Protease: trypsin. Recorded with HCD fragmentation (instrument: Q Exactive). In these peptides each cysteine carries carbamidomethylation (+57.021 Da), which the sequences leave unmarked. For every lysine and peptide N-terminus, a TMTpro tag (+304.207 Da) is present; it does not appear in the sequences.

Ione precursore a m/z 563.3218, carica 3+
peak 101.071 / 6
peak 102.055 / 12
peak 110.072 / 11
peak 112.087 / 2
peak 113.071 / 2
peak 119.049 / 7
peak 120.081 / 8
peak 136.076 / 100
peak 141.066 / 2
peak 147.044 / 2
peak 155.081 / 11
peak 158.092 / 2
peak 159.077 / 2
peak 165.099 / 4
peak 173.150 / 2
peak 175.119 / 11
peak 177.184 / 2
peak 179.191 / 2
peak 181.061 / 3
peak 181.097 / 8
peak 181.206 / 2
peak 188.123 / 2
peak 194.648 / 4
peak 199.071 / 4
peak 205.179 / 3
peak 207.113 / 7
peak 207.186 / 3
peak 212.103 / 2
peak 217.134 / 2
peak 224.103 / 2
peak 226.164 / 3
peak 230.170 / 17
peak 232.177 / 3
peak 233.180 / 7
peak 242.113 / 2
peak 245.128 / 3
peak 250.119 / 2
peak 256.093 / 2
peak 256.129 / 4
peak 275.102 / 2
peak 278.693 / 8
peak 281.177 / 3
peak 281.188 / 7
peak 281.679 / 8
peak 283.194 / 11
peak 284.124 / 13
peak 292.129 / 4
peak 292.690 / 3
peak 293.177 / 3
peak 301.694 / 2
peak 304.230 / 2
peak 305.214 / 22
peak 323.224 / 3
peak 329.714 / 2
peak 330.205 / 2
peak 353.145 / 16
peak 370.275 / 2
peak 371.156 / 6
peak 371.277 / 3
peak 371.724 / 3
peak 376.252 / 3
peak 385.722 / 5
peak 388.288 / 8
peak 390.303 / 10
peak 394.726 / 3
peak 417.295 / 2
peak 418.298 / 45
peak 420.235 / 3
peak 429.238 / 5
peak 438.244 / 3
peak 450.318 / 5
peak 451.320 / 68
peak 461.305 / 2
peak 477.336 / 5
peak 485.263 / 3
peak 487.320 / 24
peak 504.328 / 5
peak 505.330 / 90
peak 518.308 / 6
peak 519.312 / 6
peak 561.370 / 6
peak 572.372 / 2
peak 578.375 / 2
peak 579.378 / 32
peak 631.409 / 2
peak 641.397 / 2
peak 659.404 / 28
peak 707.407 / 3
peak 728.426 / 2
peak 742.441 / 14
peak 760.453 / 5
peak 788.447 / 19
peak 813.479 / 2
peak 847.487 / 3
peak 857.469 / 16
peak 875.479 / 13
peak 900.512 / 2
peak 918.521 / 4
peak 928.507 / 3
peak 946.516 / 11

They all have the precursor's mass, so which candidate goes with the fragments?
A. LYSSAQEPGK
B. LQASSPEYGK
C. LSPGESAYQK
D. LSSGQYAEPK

Which one? C, LSPGESAYQK. Matched b and y ions per candidate: 3 for A, 3 for B, 13 for C and 4 for D.

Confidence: 99%
Interpreted peaks:
m/z 101.07: immonium Q
m/z 102.06: immonium E
m/z 136.08: immonium Y
m/z 141.07: int(SA-H2O)
m/z 155.08: int(PG)
m/z 159.08: int(SA)
m/z 224.10: int(SPG-H2O)
m/z 226.16: y(1) 2+
m/z 242.11: int(SPG)
m/z 281.68: y(2)-NH3 2+
m/z 284.12: int(PGE)
m/z 292.13: int(YQ)
m/z 305.21: whole tag
m/z 371.16: int(SPGE)
m/z 371.72: y(3) 2+
m/z 390.30: a(1)
m/z 418.30: b(1)
m/z 451.32: y(1)
m/z 477.34: a(2)
m/z 487.32: b(2)-H2O
m/z 505.33: b(2)
m/z 561.37: y(2)-H2O
m/z 579.38: y(2)
m/z 631.41: a(4)
m/z 641.40: b(4)-H2O
m/z 659.40: b(4)
m/z 742.44: y(3)
m/z 760.45: a(5)
m/z 788.45: b(5)
m/z 813.48: y(4)
m/z 847.49: a(6)
m/z 857.47: b(6)-H2O
m/z 875.48: b(6)
m/z 900.51: y(5)
m/z 918.52: a(7)
m/z 928.51: b(7)-H2O
m/z 946.52: b(7)